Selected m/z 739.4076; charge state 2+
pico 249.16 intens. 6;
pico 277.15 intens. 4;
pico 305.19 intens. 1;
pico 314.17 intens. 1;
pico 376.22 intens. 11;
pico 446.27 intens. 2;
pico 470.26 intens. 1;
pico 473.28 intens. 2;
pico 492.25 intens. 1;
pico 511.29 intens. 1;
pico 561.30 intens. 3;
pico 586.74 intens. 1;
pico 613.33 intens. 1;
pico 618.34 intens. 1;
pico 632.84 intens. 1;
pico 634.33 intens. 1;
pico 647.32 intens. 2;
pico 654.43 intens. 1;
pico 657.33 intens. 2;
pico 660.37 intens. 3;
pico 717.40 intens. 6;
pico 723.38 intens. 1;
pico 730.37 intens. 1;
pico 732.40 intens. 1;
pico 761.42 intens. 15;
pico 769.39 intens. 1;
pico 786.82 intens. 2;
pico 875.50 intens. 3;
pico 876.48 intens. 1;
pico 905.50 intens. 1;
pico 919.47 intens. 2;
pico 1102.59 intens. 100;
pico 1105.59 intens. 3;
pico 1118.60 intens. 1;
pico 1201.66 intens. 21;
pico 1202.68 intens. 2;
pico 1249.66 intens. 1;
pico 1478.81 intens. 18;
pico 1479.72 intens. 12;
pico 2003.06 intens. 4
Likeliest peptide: YIVPMITVDGK[hydroxyisobutyryl]R (probable, 90%)
Theoretical neutral mass: 1476.8010 Da
Precursor mass error: -0.3 ppm
Intensity explained: 71%
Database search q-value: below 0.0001
Protein match: Aldo-keto reductase family 1 member A1 (Akr1a1, Q9JII6)
Position in protein: 298-309
Measured neutral mass: 1476.801 Da
Residues whose order the peaks leave open: Y1-I2, M5-I6, G10-R12
Ion assignments: 249.16 = a2; 277.15 = b2; 376.22 = b3; 446.27 = y3; 473.28 = b4; 561.30 = y4; 657.33 = int PMITVD; 660.37 = y5; 717.40 = b6; 761.42 = y6; 1102.59 = y9; 1201.66 = y10

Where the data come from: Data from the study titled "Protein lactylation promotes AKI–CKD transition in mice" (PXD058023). Taxonomy: Mus musculus. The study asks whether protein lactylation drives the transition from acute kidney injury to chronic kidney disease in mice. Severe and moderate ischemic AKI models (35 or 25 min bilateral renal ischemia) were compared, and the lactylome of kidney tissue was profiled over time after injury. Sample conditions: material: kidney. Protease: trypsin. What were the spectra measured on? timsTOF Pro. Where isotope peaks gave a fragment's charge, it was converted to its singly charged m/z.